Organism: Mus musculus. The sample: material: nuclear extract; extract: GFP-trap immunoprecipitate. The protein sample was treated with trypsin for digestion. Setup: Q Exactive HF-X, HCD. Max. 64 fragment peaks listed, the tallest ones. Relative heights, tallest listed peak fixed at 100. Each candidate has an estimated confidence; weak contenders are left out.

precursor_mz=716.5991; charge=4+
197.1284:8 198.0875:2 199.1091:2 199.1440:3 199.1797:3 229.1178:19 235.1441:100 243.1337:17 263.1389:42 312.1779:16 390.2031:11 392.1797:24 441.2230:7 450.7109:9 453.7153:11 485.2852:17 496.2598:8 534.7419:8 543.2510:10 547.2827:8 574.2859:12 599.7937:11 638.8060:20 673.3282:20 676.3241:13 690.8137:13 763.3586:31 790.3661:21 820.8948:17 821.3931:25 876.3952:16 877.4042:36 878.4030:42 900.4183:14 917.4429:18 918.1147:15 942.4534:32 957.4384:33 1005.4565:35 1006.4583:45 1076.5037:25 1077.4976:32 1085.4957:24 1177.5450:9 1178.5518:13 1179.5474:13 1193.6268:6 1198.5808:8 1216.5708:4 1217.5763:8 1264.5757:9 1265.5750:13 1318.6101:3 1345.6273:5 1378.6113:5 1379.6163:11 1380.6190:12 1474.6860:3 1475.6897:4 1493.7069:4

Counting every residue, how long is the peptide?
The peptide has 25 residues.

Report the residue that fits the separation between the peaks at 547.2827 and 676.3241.
The gap is 129.0414, which matches glutamate (E), residue mass 129.0426.

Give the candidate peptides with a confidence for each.
IDFQHAHGLQELEFIQGHSETEAAR - 0.99

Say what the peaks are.
547.2827 [y5]; 676.3241 [y6]; 763.3586 [y7]; 900.4183 [y8]; 450.7109 [y8++]; 957.4384 [y9]; 1085.4957 [y10]; 543.2510 [y10++]; 1198.5808 [y11]; 599.7937 [y11++]; 673.3282 [y12++]; 1474.6860 [y13]; 917.4429 [y24+++]; 229.1178 [b2]; 453.7153 [b8++]; 574.2859 [b10++]; 638.8060 [b11++]; 534.7419 [y10-NH3++]; 1265.5750 [b22-NH3++]; 390.2031 [LEF internal]; 1475.6897 [y13 isotope]

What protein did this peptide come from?
E3 SUMO-protein ligase ZNF451 (Znf451, Q8C0P7), residues 107 to 131; the same sequence is also encoded elsewhere (other genes: 1).

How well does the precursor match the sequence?
m/z calculated: 716.5994. Resulting error: -0.4 ppm.

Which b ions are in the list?
b2, b8, b10 and b11.